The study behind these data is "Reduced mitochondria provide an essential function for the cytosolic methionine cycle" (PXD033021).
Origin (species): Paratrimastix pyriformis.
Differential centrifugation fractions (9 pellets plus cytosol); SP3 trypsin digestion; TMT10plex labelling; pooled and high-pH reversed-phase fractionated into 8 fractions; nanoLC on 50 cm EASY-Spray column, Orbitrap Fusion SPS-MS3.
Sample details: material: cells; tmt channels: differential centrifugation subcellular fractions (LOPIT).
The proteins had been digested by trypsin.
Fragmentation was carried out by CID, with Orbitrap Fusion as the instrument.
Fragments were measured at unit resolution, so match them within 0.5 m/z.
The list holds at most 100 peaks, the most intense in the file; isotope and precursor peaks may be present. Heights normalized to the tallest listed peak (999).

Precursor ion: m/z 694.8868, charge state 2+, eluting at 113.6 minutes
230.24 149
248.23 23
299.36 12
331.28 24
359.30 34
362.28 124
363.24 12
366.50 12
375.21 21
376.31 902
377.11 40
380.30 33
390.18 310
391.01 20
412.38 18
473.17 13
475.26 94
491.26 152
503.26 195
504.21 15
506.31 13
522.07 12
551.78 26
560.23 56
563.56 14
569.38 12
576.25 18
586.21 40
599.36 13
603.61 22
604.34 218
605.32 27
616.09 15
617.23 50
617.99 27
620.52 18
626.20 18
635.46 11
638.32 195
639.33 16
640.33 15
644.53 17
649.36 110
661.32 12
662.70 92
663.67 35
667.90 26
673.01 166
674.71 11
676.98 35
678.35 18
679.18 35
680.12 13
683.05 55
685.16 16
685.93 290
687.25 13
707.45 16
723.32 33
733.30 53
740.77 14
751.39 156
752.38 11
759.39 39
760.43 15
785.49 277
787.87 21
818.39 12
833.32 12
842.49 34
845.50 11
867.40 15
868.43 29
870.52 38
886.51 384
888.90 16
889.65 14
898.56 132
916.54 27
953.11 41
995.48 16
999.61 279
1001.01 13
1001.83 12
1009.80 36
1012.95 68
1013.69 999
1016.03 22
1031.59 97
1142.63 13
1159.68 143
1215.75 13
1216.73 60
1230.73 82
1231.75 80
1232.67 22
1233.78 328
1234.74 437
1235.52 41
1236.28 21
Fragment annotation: y1 +K[TMT6plex] 376.31, y2 +D 491.26, y3 +F 638.32, y4 +F 785.49, y5 +T 886.51, y6 +L 999.61, b1 +[TMT6plex]-C[Carbamidomethyl] 390.18, b2 +L 503.26, b3 +T 604.34, b4 +F 751.39, b5 +F 898.56, b6 +D 1013.69, y1-NH3 359.30, y5-H2O 868.43, a1 362.28, a2 475.26, a5 870.52, precursor-H2O 2+ 685.93, y1 iso1 377.11, b1 iso1 391.01, b2 iso1 504.21, b3 iso1 605.32, y3 iso1 639.33, b4 iso1 752.38
Proposed peptide: [TMT6plex]-C[Carbamidomethyl]LTFFDK[TMT6plex] (prob. 99%)
Mods: a TMT 6/10/11-plex tag on the N-terminus, carbamidomethylation on C1 and a TMT 6/10/11-plex tag on K7
Molecular formula: C59[13C]8H103N11[15N]2O16S
Calculated mass: 1387.7576 Da
Error: +1.1 ppm
Explained intensity: 60%
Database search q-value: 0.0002
Organism: Paratrimastix pyriformis